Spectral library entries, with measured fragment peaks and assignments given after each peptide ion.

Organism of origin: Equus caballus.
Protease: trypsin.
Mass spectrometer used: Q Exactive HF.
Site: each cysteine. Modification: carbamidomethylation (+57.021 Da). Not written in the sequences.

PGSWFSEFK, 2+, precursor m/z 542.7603
(130.0653,13)
(130.0865,21) <y1-NH3>
(136.0758,13)
(143.0812,11)
(143.1184,12)
(147.1128,19) <y1>
(155.0815,42) <b2>
(155.9575,10)
(159.0915,62) <immonium W>
(171.0761,16)
(175.1196,18)
(183.1494,45)
(202.6153,11)
(214.7903,11)
(215.1386,17)
(241.1182,16)
(242.1128,13) <b3>
(294.1810,20) <y2>
(303.5390,19)
(303.5594,100)
(510.2575,22) <y4>
(550.8577,12)
(657.3232,16) <y5>
(804.8114,15)
(987.4499,15) <y8>
Conf.: 0.99

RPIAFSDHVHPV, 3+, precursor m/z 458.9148
(136.0758,4)
(143.0823,4)
(143.1181,6)
(156.0770,10)
(157.0974,10)
(157.1086,11)
(158.0926,17)
(167.0815,5)
(169.1339,24)
(171.0766,4)
(173.1289,6)
(175.1193,37) <b3-H2O 2+>
(183.1491,4)
(185.0920,6)
(187.1446,4)
(190.0975,4)
(197.0195,21)
(197.1285,15) <y2-H2O>
(200.1394,4)
(201.1235,7)
(209.1397,11)
(211.1451,5)
(215.1393,100) <y2>
(219.1490,7)
(225.1601,4)
(235.1194,5)
(237.1346,24) <b2-NH3>
(254.1613,6) <b2>
(255.1454,4)
(262.1511,46)
(303.5508,10)
(306.1636,5)
(322.1876,78)
(329.1938,27)
(334.1876,11) <y3-H2O>
(340.1239,4) <internal-SDH>
(352.1979,11) <y3>
(356.1831,22)
(367.2449,19) <b3>
(377.1776,6)
(410.2889,24) <a4>
(437.2148,11)
(438.2826,49) <b4>
(444.2195,4)
(552.2413,14)
(554.2477,14)
(557.3567,13) <a5>
(585.3521,12) <b5>
(586.3956,5)
(591.3109,6)
(614.3878,11)
(665.3226,11)
(666.3267,14)
(667.3314,16)
(715.4232,5)
(769.3958,4) <b7-H2O>
(770.3822,7) <b7-NH3>
(778.3597,11)
(787.4108,63) <b7>
(924.4667,18) <b8>
(977.5313,5)
(978.5168,5)
(995.5411,23) <a9>
(1023.5386,17) <b9>
Conf.: 0.99